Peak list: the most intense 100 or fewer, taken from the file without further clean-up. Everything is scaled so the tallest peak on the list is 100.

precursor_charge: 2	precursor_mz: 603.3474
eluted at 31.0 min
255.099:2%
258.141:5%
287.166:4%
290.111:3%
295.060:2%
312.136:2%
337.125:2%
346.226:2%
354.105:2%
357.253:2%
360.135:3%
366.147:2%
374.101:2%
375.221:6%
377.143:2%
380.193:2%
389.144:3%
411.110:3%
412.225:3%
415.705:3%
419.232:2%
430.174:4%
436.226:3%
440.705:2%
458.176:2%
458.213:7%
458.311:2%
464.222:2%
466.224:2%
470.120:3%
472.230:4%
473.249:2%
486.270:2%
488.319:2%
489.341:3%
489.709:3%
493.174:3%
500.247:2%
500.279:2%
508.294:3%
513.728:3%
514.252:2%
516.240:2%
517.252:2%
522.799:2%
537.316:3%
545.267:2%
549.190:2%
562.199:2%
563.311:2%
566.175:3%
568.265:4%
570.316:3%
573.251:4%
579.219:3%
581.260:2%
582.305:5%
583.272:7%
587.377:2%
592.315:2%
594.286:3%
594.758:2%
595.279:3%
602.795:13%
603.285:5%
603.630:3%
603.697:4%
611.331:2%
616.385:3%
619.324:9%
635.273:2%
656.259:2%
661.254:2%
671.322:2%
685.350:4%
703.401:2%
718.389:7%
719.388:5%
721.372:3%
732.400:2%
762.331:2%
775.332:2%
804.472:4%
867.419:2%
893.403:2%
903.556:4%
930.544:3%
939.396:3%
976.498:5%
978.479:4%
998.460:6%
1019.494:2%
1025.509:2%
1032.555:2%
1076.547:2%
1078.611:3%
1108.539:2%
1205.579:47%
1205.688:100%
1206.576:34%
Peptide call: RYGIEVIVEK, 0.90
Mods: none; Calculated mass: 1204.6816 Da; Cleavages seen: 4 of 9; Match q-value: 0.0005; From protein: Cyclic-di-GMP phosphodiesterase, flagellum assembly factor TipF (tipF, A0A0H3C7P6); Organism: Caulobacter vibrioides; Measured neutral mass: 1204.680 Da
Ions assigned:
| m/z | ion |
|---|---|
| 375.221 | y3 |
| 587.377 | y5 |
| 619.324 | b5 |
| 718.389 | b6 |
| 930.544 | b8 |
| 258.141 | y2-18 |
| 1032.555 | y9-17 |
| 473.249 | b4-17 |
| 1205.688 | parent |
| 719.388 | b6 isotope |

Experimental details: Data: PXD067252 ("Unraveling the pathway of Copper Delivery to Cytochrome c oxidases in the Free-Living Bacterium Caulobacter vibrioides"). The sample material stems from Caulobacter vibrioides NA1000. Sample details: strain: NA1000; material: whole cells. enzyme=trypsin. MS/MS acquired on timsTOF Pro.